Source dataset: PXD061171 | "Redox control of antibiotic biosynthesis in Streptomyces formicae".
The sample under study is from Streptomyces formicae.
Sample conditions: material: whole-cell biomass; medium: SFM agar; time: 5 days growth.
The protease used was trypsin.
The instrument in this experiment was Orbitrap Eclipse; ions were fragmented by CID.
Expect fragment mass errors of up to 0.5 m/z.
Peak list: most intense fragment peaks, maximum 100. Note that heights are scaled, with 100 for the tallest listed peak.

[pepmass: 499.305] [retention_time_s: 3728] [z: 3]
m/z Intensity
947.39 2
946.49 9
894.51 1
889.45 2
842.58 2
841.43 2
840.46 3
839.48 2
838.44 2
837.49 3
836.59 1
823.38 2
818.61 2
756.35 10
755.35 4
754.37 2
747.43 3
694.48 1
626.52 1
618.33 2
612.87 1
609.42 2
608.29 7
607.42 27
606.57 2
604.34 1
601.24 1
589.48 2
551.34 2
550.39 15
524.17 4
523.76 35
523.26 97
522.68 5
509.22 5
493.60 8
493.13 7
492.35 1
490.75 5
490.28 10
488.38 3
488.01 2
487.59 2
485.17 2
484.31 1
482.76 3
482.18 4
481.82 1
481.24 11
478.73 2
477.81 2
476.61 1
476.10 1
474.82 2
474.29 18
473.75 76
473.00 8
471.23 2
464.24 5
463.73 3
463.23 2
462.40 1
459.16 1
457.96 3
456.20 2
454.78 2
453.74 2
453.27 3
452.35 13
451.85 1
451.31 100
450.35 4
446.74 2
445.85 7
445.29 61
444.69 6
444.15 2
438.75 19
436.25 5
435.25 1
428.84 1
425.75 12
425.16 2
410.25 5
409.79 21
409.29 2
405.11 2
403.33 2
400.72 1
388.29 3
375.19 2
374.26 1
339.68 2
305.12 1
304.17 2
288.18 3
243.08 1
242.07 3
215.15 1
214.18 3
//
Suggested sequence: (tmtpro)-EALEAAGVK(tmtpro) [high]
PTMs: a TMTpro tag on the N-terminus and a TMTpro tag on K9
Molecular formula: C54[13C]14H116N12[15N]4O20
Monoisotopic mass: 1494.8903 Da
Matched intensity: 58%
Bond coverage: 6 of 8
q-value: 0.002
Source protein: Succinate--CoA ligase [ADP-forming] subunit alpha (sucD, A0A291QEC2)
Species: Streptomyces formicae
Residues whose order the peaks leave open: E1-L3
Peak assignments:
y4++ 339.68
b5++ 409.79
b6++ 445.29
y1 451.31
b7++ 473.75
prec-H2O+++ 493.60
b8++ 523.26
y2 550.39
y2 iso1 551.34
y3 607.42
y3 iso1 608.29
b3 618.33
b4 747.43
b7 946.49
b7 iso1 947.39